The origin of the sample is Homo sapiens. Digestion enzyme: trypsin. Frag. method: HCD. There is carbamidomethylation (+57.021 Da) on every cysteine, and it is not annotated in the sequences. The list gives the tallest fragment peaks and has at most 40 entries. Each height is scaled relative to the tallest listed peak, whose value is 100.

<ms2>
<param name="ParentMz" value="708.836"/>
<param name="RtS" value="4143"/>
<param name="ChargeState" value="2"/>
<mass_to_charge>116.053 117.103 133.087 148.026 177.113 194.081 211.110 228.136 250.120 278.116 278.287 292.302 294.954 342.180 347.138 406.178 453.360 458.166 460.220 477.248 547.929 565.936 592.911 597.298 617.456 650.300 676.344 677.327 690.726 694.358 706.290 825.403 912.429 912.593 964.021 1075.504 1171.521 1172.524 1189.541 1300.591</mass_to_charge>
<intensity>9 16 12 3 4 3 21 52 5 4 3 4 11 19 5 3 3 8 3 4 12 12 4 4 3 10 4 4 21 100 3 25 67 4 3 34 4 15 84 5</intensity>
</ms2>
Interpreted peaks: 597.298 y5, 694.358 y6, 825.403 y7, 912.429 y8, 1075.504 y9, 1189.541 y10, 228.136 b2, 342.180 b3, 676.344 y6-H2O, 677.327 y6-NH3, 1171.521 y10-H2O, 1172.524 y10-NH3, 1300.591 y11-NH3, 650.300 y11-H2O++, 211.110 b2-NH3, 706.290 b6-NH3, 250.120 int(NY-CO), 278.116 int(NY), 406.178 int(QNY)
Match: VQNYSMPTSSFR
Confidence: near certain
Mods: none | Chemical formula: C61H93N17O20S | Explained intensity: 76% | Residues whose order the peaks leave open: V1-Q2, T8-R12